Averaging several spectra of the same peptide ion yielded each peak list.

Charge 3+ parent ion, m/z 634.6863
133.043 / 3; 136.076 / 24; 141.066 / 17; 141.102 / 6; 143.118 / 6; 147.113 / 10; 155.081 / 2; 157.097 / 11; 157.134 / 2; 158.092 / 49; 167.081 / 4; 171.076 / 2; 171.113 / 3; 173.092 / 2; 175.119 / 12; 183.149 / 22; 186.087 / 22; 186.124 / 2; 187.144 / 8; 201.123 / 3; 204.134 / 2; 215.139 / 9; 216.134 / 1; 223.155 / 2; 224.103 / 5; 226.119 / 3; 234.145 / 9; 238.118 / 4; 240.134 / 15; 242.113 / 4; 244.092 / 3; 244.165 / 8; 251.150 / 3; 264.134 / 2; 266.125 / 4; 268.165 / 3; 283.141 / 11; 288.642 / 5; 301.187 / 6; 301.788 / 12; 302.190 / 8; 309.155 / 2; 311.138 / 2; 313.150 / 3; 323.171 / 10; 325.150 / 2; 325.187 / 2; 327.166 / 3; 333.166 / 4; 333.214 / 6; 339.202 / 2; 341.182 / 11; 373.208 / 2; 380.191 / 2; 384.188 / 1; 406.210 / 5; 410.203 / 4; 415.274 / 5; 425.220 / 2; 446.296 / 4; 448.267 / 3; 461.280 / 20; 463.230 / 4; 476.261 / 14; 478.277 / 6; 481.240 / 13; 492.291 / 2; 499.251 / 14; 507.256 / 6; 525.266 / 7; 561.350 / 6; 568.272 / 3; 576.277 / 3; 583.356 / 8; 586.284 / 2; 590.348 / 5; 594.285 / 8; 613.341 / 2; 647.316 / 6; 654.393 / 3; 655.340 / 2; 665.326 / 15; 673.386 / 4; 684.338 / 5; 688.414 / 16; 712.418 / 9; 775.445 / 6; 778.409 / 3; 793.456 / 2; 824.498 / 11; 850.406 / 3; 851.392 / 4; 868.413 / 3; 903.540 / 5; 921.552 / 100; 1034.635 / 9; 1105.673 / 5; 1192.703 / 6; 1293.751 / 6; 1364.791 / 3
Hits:
- NAPSPAATSAIPIGAHIVSK (prob. 99%)
Intensity explained: 53% | Bonds covered: 15 of 19 | Protein match: L-2-hydroxyglutarate dehydrogenase (lhgD, P37339) | Order not fixed by the main ion series: N1-A2, S4-A6, I13-G14
Annotation:
- y1+, 147.113
- y2+, 234.145
- y3+, 333.214
- y4+, 446.296
- y5+, 583.356
- y6+, 654.393
- y8+, 824.498
- y9+, 921.552
- y9++, 461.280
- y10+, 1034.635
- y11+, 1105.673
- y12+, 1192.703
- y13+, 1293.751
- y14+, 1364.791
- b2+, 186.087
- b3+, 283.141
- b10+, 868.413
- y2-H2O+, 216.134
- y4-NH3++, 215.139
- y9-H2O+, 903.540
- b10-H2O+, 850.406
- b10-NH3+, 851.392
- a2+, 158.092
- int(IG-CO), 143.118
- int(AT-H2O), 155.081
- int(IG), 171.113
- int(AT), 173.092
- int(HI-CO), 223.155
- int(PAA), 240.134
- int(HI), 251.150
- int(GAH), 266.125
- int(PIG), 268.165
- int(SPAA), 327.166
- int(PIGA), 339.202
- int(PAAT), 341.182
- int(TSAI), 373.208
- int(PIGAH), 476.261
- int(PAATSA), 499.251
- int(PSPAAT), 525.266

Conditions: This one is from Escherichia coli. Method used for fragmentation: HCD.